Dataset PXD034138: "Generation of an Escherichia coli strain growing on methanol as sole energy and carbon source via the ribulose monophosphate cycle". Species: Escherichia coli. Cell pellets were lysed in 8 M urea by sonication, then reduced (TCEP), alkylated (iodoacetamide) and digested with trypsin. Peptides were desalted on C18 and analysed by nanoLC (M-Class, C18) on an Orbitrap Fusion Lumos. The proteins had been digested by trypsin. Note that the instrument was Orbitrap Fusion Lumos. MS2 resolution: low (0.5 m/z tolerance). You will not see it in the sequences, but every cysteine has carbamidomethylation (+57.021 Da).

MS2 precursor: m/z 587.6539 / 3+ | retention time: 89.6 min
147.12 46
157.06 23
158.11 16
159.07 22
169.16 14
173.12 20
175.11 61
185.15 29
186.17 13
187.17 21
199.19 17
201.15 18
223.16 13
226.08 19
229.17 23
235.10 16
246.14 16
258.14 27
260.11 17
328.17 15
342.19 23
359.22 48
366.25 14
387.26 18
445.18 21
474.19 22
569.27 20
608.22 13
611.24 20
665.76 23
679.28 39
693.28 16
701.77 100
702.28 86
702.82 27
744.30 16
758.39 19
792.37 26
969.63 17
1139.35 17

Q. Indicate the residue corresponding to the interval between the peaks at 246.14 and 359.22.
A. Measured gap 113.08 versus residue mass 113.08: a match to leucine or isoleucine (L/I).

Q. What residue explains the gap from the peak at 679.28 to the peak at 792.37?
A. Observed 113.09, residue mass 113.08, matched to leucine or isoleucine (L/I).

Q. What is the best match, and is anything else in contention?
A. RQCYALPERLDLVK
Reliability: firm
Also possible: none in contention

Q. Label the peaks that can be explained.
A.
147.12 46 y1
157.06 23 unknown
158.11 16 unknown
159.07 22 unknown
169.16 14 unknown
173.12 20 unknown
175.11 61 unknown
185.15 29 unknown
186.17 13 unknown
187.17 21 unknown
199.19 17 unknown
201.15 18 unknown
223.16 13 b3^2+
226.08 19 unknown
229.17 23 y2-NH3
235.10 16 unknown
246.14 16 y2
258.14 27 unknown
260.11 17 unknown
328.17 15 unknown
342.19 23 y3-NH3
359.22 48 y3
366.25 14 unknown
387.26 18 unknown
445.18 21 b3 or b7^2+
474.19 22 y4
569.27 20 unknown
608.22 13 b4
611.24 20 unknown
665.76 23 unknown
679.28 39 b5
693.28 16 b11-NH3^2+ or b11-H2O^2+
701.77 100 b11^2+
702.28 86 unknown
702.82 27 unknown
744.30 16 unknown
758.39 19 b12^2+
792.37 26 b6
969.63 17 y8
1139.35 17 unknown